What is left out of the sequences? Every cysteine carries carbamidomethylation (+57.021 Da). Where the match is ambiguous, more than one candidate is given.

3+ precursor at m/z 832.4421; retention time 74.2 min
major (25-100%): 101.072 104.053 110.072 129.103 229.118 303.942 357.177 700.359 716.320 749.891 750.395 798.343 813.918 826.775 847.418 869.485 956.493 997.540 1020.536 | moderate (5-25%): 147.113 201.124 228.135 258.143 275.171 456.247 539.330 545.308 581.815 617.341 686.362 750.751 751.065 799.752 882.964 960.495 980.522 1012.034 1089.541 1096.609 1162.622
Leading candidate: VEQVKFDALTMHVQPQVAAQQK (prob. 0.99)
Molecular formula: C110H179N31O33S | Theoretical neutral mass: 2494.3002 Da | Share of listed intensity explained: 76% | Cleavages seen: 12 of 21 | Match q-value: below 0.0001 | Order not shown by the fragments: V1-E2, D7-M11, P15-V17, A18-Q20
Identified fragments:
y1: 147.113
y2: 275.171
y5: 545.308
y8: 869.485
y9: 997.540
y10: 1096.609
y11 2+: 617.341
y16 2+: 882.964
y17 2+: 956.493
y18 2+: 1020.536
b2: 229.118
b3: 357.177
b4: 456.247
b12 2+: 700.359
b13 2+: 749.891
b14 2+: 813.918
y1-H2O: 129.103
y2-NH3: 258.143
y9-NH3: 980.522
y18-NH3 2+: 1012.034
a2: 201.124
precursor-NH3 3+: 826.775
internal QV: 228.135
imm(Q): 101.072
imm(M): 104.053
imm(H): 110.072
b13 2+ isotope: 750.395

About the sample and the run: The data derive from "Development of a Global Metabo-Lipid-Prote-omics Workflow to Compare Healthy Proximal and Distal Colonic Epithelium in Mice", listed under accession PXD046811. The sample was obtained from Mus musculus. Digest: trypsin. The spectra come from Q Exactive HF-X, and fragmentation was by HCD.